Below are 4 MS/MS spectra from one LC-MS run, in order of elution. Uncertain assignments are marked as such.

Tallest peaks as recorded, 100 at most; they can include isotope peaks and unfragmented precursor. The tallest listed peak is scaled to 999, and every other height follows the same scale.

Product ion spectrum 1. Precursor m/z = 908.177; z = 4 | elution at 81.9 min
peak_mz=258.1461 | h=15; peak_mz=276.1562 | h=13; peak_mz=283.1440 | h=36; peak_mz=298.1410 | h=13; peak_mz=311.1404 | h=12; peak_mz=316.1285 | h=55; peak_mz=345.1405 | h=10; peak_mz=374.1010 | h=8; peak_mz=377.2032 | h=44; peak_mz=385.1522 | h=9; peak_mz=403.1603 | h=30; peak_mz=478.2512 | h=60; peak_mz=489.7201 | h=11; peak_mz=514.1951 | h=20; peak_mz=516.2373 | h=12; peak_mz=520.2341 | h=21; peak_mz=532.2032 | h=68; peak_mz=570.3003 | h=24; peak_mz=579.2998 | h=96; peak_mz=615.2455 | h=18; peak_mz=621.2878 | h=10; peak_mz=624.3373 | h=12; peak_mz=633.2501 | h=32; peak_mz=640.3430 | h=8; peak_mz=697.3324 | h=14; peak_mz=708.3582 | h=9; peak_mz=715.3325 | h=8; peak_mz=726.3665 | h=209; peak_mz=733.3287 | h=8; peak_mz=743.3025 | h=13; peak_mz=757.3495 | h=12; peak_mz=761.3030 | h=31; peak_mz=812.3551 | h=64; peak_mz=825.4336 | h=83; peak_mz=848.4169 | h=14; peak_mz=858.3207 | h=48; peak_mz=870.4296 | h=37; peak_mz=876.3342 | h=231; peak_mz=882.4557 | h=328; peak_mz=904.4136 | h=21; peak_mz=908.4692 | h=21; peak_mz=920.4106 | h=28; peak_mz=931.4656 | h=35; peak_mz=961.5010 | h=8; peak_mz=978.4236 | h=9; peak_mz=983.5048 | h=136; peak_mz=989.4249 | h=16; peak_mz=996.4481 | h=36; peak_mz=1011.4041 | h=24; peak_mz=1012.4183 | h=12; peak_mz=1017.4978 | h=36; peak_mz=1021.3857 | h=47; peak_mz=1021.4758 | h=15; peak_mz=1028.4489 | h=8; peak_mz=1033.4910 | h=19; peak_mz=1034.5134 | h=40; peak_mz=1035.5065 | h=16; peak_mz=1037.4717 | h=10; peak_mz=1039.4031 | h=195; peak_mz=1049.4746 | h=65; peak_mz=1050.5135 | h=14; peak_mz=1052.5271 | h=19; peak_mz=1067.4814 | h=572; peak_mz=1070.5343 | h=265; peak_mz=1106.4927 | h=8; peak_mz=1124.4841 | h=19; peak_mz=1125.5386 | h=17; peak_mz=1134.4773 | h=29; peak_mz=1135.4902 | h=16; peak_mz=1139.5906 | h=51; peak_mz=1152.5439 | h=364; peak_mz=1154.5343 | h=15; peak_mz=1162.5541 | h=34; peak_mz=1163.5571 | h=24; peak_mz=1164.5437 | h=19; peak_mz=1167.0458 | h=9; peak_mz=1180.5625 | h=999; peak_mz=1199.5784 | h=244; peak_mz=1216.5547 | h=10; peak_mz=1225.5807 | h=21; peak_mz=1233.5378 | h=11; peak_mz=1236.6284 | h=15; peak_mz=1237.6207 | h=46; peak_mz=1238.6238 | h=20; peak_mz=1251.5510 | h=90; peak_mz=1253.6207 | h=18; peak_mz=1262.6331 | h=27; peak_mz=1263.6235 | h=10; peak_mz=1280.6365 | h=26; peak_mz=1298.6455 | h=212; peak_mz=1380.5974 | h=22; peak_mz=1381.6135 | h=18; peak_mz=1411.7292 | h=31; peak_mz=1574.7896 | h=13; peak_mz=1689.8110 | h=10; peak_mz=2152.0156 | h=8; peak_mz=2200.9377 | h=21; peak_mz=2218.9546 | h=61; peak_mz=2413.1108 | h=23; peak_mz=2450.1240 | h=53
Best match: FYTERDPSAIPW(diox)SETGADYIVESTGVFTTTEK [favoured, 80%]
Assigned peaks:
276.1562 → y2
377.2032 → y3
478.2512 → y4
579.2998 → y5
726.3665 → y6
825.4336 → y7
882.4557 → y8
983.5048 → y9
1070.5343 → y10
1199.5784 → y11
1298.6455 → y12
1411.7292 → y13
1574.7896 → y14
1689.8110 → y15
2450.1240 → y22
311.1404 → b2
697.3324 → b5
812.3551 → b6
996.4481 → b8
1067.4814 → b9
1180.5625 → b10
1028.4489 → b18++
2218.9546 → b19
258.1461 → y2-H2O
708.3582 → y6-H2O
1052.5271 → y10-H2O
1280.6365 → y12-H2O
1216.5547 → y22-H2O++
978.4236 → b8-H2O
489.7201 → b8-H2O++
1049.4746 → b9-H2O
1162.5541 → b10-H2O
2200.9377 → b19-H2O
2413.1108 → b21-H2O
283.1440 → a2
316.1285 → PW(diox) internal
345.1405 → TGAD internal
385.1522 → PW(diox)S-H2O internal
403.1603 → PW(diox)S internal
532.2032 → PW(diox)SE internal
633.2501 → PW(diox)SET internal
1163.5571 → b10-H2O 13C

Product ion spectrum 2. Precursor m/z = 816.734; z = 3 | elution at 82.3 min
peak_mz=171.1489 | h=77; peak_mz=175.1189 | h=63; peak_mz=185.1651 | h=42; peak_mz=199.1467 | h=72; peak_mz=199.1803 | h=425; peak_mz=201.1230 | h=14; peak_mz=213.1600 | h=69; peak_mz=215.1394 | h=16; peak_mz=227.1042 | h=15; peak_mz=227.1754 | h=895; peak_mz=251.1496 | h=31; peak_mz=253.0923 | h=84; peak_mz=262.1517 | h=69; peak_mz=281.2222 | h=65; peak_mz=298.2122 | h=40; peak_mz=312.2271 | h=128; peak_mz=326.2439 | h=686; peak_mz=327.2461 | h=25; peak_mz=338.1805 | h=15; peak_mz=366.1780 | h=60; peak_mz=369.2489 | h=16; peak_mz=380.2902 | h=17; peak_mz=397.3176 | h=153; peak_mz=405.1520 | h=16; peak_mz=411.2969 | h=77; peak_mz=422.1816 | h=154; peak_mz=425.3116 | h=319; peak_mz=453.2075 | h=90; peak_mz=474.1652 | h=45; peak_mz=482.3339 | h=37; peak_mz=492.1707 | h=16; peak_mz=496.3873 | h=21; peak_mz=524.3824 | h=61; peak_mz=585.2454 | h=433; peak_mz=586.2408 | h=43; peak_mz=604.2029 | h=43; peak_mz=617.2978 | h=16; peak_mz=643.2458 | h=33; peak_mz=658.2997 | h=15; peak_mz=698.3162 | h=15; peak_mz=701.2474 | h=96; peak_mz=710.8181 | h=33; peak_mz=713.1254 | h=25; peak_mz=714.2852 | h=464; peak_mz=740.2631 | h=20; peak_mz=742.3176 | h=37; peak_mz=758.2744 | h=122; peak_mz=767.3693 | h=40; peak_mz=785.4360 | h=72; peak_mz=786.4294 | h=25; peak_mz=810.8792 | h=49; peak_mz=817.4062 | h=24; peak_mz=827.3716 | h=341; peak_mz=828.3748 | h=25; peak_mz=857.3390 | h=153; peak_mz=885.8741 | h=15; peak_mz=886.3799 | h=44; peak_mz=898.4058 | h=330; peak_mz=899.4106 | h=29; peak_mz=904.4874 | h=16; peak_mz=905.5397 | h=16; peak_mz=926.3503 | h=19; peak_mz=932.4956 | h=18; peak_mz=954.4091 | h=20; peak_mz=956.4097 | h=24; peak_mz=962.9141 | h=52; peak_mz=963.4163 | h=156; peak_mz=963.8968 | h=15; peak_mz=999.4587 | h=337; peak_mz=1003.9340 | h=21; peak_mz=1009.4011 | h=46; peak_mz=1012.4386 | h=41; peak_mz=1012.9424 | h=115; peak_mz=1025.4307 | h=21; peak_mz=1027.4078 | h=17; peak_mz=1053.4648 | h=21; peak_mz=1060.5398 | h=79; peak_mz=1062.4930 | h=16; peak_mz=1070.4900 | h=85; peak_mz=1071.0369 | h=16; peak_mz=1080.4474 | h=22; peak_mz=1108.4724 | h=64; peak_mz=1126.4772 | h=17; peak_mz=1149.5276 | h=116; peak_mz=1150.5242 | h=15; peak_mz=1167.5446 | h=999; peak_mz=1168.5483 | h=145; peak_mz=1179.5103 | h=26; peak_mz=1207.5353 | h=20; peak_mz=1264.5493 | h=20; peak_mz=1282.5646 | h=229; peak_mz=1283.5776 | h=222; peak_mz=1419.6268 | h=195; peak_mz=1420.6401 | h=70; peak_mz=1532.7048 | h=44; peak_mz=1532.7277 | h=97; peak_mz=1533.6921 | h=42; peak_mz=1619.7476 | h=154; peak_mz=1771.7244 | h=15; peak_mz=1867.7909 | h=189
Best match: LLVVVGPC(triox)SLHDPATALEYC(cam)SR [probable, 90%]
Source protein: Phospho-2-dehydro-3-deoxyheptonate aldolase (SMACR_03269, A0A8S9A1B4) | Position in protein: 60-81
Assigned peaks:
175.1189 → y1
262.1517 → y2
422.1816 → y3
585.2454 → y4
714.2852 → y5
827.3716 → y6
898.4058 → y7
999.4587 → y8
1070.4900 → y9
1167.5446 → y10
1282.5646 → y11
1419.6268 → y12
1532.7048 → y13
1619.7476 → y14
885.8741 → y15++
1867.7909 → y16
962.9141 → y17++
1012.4386 → y18++
227.1754 → b2
326.2439 → b3
425.3116 → b4
524.3824 → b5
932.4956 → b18++
405.1520 → y3-NH3
1053.4648 → y9-NH3
1149.5276 → y10-H2O
1264.5493 → y11-H2O
954.4091 → y17-NH3++
1003.9340 → y18-NH3++
199.1803 → a2
397.3176 → a4
496.3873 → a5
185.1651 → LV-CO internal
201.1230 → SL internal
213.1600 → LV internal
251.1496 → LH internal
253.0923 → HD internal
298.2122 → VVV internal
312.2271 → LVV internal
338.1805 → SLH internal
366.1780 → LHD internal
411.2969 → LVVV internal
453.2075 → SLHD internal
327.2461 → b3 13C
828.3748 → y6 13C
899.4106 → y7 13C
1150.5242 → y10-H2O 13C
1168.5483 → y10 13C
1283.5776 → y11 13C
1420.6401 → y12 13C

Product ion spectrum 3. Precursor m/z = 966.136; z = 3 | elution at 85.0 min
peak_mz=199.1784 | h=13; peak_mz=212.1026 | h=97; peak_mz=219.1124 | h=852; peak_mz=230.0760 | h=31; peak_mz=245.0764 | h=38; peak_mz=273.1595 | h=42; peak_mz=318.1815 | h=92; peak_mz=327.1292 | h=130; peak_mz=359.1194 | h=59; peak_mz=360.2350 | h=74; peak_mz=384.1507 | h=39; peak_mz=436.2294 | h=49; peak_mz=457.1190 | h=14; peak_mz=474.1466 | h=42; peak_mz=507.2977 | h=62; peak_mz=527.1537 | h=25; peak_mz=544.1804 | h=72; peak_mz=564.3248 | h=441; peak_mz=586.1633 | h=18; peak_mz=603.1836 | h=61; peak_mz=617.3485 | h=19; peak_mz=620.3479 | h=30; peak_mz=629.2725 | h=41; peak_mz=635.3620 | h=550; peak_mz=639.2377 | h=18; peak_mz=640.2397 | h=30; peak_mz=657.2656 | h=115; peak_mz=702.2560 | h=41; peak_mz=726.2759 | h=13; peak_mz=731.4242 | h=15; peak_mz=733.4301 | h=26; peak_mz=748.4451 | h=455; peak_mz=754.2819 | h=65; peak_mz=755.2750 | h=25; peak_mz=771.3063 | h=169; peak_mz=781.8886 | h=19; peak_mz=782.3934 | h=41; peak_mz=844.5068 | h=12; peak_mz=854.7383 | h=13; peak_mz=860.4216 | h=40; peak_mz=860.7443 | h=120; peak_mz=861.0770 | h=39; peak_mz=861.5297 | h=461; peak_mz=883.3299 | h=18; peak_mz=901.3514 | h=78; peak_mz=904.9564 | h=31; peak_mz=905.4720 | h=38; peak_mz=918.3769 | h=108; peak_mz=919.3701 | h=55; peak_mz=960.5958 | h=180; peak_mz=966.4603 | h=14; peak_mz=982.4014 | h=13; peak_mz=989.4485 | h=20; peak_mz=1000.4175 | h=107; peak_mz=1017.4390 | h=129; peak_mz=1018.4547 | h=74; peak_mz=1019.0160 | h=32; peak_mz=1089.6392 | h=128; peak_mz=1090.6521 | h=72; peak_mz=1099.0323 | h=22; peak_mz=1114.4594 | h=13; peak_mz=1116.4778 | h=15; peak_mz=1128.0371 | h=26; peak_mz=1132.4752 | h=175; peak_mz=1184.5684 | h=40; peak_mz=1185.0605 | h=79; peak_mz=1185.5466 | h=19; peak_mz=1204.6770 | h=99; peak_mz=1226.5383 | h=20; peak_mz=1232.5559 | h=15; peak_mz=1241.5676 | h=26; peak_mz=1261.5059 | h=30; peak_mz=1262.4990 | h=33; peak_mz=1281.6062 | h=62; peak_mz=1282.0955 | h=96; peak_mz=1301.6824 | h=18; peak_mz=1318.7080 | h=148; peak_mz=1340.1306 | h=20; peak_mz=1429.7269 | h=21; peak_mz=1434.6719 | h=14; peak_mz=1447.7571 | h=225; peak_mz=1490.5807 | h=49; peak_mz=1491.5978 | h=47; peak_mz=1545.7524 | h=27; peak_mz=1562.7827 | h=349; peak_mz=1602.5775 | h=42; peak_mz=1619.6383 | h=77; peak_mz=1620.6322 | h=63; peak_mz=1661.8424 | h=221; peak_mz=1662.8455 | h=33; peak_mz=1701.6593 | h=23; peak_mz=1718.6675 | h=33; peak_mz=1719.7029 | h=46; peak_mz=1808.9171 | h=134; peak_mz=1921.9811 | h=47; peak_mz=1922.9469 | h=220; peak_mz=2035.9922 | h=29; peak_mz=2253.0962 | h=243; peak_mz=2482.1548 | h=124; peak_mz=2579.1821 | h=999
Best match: AFVPNDGC(cam)LNFVDENDEVLLAGFGRK [secure, 99%]
Source protein: 40S ribosomal protein S23 (SMACR_02312, A0A8S8ZYY4) | Position in protein: 85-110 | Specificity: one end was not made by the enzyme
Assigned peaks:
360.2350 → y3
507.2977 → y4
564.3248 → y5
635.3620 → y6
748.4451 → y7
861.5297 → y8
960.5958 → y9
1089.6392 → y10
1204.6770 → y11
1318.7080 → y12
1447.7571 → y13
1562.7827 → y14
781.8886 → y14++
1661.8424 → y15
1808.9171 → y16
904.9564 → y16++
1922.9469 → y17
2253.0962 → y20
1184.5684 → y21++
2482.1548 → y22
1241.5676 → y22++
2579.1821 → y23
219.1124 → b2
318.1815 → b3
731.4242 → y7-NH3
844.5068 → y8-NH3
1301.6824 → y12-NH3
1429.7269 → y13-H2O
1545.7524 → y14-NH3
1281.6062 → y23-NH3++
212.1026 → PN internal
230.0760 → ND internal
245.0764 → DE internal
327.1292 → PND internal
359.1194 → DEN internal
384.1507 → PNDG internal
474.1466 → DEND internal
544.1804 → PNDGC(cam) internal
657.2656 → PNDGC(cam)L internal
1090.6521 → y10 13C
1185.0605 → y21++ 13C
1662.8455 → y15 13C

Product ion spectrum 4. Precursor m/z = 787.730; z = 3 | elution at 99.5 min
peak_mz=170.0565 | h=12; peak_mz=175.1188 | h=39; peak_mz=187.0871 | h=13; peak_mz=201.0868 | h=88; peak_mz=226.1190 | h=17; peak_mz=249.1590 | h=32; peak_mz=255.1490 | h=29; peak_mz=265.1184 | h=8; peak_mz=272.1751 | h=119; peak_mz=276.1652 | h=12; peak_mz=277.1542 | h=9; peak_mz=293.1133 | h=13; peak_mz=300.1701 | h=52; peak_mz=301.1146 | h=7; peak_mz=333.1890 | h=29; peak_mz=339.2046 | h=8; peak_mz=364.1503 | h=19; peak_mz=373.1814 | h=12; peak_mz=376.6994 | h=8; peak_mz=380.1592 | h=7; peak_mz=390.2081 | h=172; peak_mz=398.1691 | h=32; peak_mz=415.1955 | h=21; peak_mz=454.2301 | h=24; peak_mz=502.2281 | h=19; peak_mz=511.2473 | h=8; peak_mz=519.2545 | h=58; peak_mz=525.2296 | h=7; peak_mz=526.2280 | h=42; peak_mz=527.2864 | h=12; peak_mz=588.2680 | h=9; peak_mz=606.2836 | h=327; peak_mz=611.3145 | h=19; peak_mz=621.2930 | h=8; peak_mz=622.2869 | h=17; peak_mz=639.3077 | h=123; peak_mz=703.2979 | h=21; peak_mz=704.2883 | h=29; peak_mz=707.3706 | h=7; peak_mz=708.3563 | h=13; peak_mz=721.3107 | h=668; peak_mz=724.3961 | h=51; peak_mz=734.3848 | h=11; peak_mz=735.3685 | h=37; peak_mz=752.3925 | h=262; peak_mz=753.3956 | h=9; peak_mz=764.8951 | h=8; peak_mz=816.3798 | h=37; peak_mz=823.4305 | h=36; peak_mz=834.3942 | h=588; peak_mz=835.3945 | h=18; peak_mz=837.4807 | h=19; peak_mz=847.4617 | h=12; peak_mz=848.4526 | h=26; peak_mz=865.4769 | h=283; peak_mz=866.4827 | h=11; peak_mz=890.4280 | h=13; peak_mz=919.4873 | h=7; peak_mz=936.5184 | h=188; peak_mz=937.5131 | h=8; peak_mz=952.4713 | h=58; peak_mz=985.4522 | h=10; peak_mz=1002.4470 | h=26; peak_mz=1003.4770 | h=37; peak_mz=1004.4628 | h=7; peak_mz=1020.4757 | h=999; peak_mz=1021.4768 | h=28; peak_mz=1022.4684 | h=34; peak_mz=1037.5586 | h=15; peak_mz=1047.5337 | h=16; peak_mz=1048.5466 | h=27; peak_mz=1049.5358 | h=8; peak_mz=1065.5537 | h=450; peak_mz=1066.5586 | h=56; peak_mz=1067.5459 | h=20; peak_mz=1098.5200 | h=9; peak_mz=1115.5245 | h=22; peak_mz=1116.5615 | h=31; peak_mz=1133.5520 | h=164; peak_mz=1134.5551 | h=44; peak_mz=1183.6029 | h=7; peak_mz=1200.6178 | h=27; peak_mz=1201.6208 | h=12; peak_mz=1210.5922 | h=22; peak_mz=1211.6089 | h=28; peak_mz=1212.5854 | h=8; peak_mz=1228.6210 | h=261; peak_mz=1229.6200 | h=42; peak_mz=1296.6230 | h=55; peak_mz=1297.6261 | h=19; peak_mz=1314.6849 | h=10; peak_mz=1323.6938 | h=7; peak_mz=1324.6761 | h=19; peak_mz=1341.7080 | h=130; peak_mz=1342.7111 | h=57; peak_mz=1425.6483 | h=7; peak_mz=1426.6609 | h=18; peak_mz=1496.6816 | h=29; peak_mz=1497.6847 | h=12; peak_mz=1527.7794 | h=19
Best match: LPQN(deam)GQLIAEYIWIDSEGGTR [probable, 90%]
Source protein: Glutamine synthetase (SMACR_06609, A0A8S8ZPY6) | Position in protein: 20-40
Assigned peaks:
175.1188 → y1
276.1652 → y2
333.1890 → y3
390.2081 → y4
519.2545 → y5
606.2836 → y6
721.3107 → y7
834.3942 → y8
1020.4757 → y9
1133.5520 → y10
1296.6230 → y11
1425.6483 → y12
1496.6816 → y13
339.2046 → b3
454.2301 → b4
511.2473 → b5
639.3077 → b6
752.3925 → b7
865.4769 → b8
936.5184 → b9
1065.5537 → b10
1228.6210 → b11
1341.7080 → b12
1527.7794 → b13
373.1814 → y4-NH3
502.2281 → y5-NH3
588.2680 → y6-H2O
703.2979 → y7-H2O
704.2883 → y7-NH3
816.3798 → y8-H2O
1003.4770 → y18-NH3++
621.2930 → b6-H2O
622.2869 → b6-NH3
734.3848 → b7-H2O
735.3685 → b7-NH3
847.4617 → b8-H2O
848.4526 → b8-NH3
919.4873 → b9-NH3
1047.5337 → b10-H2O
1210.5922 → b11-H2O
1211.6089 → b11-NH3
1323.6938 → b12-H2O
1324.6761 → b12-NH3
611.3145 → a6
724.3961 → a7
837.4807 → a8
1037.5586 → a10
1200.6178 → a11
201.0868 → AE internal
226.1190 → PQ internal
249.1590 → YI-CO internal
265.1184 → EY-CO internal
272.1751 → IW-CO internal
277.1542 → YI internal
293.1133 → EY internal
300.1701 → IW internal
301.1146 → QN(deam)G internal
364.1503 → AEY internal
398.1691 → PQN(deam)G internal
415.1955 → WID internal
526.2280 → PQN(deam)GQ internal
753.3956 → b7 13C
835.3945 → y8 13C
866.4827 → b8 13C
1021.4768 → y9 13C
1066.5586 → b10 13C
1134.5551 → y10 13C
1201.6208 → a11 13C
1229.6200 → b11 13C
1297.6261 → y11 13C
1342.7111 → b12 13C
1497.6847 → y13 13C

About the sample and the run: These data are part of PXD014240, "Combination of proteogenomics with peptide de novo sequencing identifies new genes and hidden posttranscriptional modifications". The sample under study is from Sordaria macrospora. Sample conditions: strain: R19027 (wild type); genotype: wild type; genome: PRJNA391581; material: mycelium; time: 7 days; medium: BMM liquid medium; method: trypsin digestion, pH 8. Protein digestion was performed with trypsin.